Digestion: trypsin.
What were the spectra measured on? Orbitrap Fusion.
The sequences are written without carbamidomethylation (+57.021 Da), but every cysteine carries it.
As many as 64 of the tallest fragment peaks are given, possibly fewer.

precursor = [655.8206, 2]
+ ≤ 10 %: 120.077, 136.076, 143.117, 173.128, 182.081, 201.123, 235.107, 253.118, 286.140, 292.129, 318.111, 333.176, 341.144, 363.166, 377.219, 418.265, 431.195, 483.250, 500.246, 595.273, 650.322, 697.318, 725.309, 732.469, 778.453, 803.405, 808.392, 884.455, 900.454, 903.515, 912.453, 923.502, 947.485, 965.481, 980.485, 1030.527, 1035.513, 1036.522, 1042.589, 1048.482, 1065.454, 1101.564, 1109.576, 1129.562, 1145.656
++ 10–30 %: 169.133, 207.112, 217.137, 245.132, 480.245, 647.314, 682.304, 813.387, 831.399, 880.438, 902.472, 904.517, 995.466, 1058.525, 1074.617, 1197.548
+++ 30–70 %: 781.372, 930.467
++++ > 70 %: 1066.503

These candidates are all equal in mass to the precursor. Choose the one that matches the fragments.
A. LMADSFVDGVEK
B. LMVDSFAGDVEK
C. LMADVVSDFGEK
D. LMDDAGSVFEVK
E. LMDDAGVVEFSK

C. Matched ions (b and y): 6 for A, 3 for B, 11 for C, 4 for D and 3 for E.

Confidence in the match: 0.99
Peak identities:
- y(10), 1066.503
- y(7), 781.372
- y(9), 995.466
- a(2), 217.137
- y(6), 682.304
- b(8)-H2O, 813.387
- y(8), 880.438
- b(2), 245.132
- y(4), 480.245
- y(11), 1197.548
- y(5), 595.273
- b(4), 431.195
- y(3), 333.176
- int(ADV), 286.140
- int(MAD), 318.111